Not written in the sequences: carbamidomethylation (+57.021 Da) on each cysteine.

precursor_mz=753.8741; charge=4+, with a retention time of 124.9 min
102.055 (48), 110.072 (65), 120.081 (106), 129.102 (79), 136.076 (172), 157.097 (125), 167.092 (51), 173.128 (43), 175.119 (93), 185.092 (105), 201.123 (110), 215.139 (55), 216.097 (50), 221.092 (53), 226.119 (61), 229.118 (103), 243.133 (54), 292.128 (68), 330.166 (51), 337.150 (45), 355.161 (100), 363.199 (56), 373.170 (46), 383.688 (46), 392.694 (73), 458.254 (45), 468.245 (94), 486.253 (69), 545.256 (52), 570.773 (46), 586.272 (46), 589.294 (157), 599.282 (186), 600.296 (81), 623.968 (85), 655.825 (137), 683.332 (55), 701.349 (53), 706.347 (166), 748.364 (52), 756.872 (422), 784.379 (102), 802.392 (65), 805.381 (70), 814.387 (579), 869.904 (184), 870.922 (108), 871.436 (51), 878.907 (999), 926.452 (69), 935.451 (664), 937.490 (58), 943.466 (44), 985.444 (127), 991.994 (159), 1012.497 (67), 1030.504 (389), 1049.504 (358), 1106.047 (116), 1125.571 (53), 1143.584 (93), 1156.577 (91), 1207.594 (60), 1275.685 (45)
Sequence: SPTSINTTLDILEDTTLGHREEPETSR (0.95)
Precursor mass error: -0.4 ppm
Intensity explained: 84%
Bond coverage: 19 of 26
From protein: Sodium channel protein type 7 subunit alpha (Scn7a, B1AYL1)
Position in protein: 443-469
Taxon: Mus musculus
Neutral mass: 3011.467 Da
Order not fixed by the main ion series: S1-P2, T3-S4, H19-E22, P23-E24, T25-S26
Fragment annotation: 102.06: Imm-E, 110.07: Imm-H, 157.10: a2, 173.13: SI-CO internal, 175.12: y1, 185.09: b2, 201.12: SI internal, 215.14: TL internal, 216.10: NT internal, 229.12: LD internal, 243.13: LE internal, 330.17: TLD internal, 355.16: b4-H2O, 363.20: y3, 373.17: b4, 468.25: b5-H2O, 486.25: b5, 570.77: y9^2, 586.27: y15^3, 589.29: y5, 599.28: y10^2, 600.30: b6, 623.97: y16^3, 655.83: y11^2, 683.33: b7-H2O, 701.35: b7, 706.35: y12^2, 748.36: y13-NH3^2, 756.87: y13^2, 784.38: b8-H2O, 802.39: b8, 805.38: y14-H2O^2, 814.39: y14^2, 869.90: y15-H2O^2, 878.91: y15^2, 926.45: y16-H2O^2, 935.45: y16^2, 943.47: y25^3, 991.99: y17^2, 1012.50: b10-H2O, 1030.50: b10, 1049.50: y18^2, 1106.05: y19^2, 1125.57: b11-H2O, 1143.58: b11, 1156.58: y20^2

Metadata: The biological material was derived from Mus musculus. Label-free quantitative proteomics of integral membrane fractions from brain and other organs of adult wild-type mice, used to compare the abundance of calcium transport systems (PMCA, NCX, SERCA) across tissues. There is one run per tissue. Recorded for this sample: genotype: wild type; material: bladder; extract: integral membrane fraction (carbonate-extracted); time: adult. Peptides were produced with trypsin as the protease.